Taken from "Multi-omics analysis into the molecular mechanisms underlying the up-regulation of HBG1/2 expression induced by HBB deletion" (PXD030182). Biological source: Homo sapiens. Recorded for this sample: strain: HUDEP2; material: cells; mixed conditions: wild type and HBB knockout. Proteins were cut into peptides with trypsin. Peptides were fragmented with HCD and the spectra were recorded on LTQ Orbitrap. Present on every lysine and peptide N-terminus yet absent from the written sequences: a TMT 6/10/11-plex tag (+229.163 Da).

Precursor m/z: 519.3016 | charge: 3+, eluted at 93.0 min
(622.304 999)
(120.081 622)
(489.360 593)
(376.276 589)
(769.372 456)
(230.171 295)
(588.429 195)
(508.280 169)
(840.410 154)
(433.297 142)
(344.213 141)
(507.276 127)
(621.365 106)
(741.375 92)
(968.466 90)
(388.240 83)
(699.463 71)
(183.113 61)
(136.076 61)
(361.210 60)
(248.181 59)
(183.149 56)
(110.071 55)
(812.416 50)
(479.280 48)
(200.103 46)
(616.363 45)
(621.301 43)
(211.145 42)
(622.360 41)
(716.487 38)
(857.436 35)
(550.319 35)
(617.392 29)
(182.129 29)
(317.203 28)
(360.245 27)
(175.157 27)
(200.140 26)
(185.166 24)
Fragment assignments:
mz,ion
376.276,y1 +K
489.360,y2 +L
588.429,y3 +V
716.487,y4 +Q
344.213,b1 +N
507.276,b2 +Y
622.304,b3 +D
769.372,b4 +F
840.410,b5 +A
968.466,b6 +Q
699.463,y4-NH3
479.280,a2
741.375,a4
812.416,a5
200.103,int(AQ)
120.081,F immonium
136.076,Y immonium
230.171,whole tag
Putative IDs:
1. NYDFAQVLK	99%
Elemental formula: C67[13C]8H116N14[15N]2O19; Mass error: +1.2 ppm; Intensity explained: 79%; Bonds covered: 8 of 8; Protein: PAN2-PAN3 deadenylation complex catalytic subunit PAN2 (PAN2, Q504Q3); Organism: Homo sapiens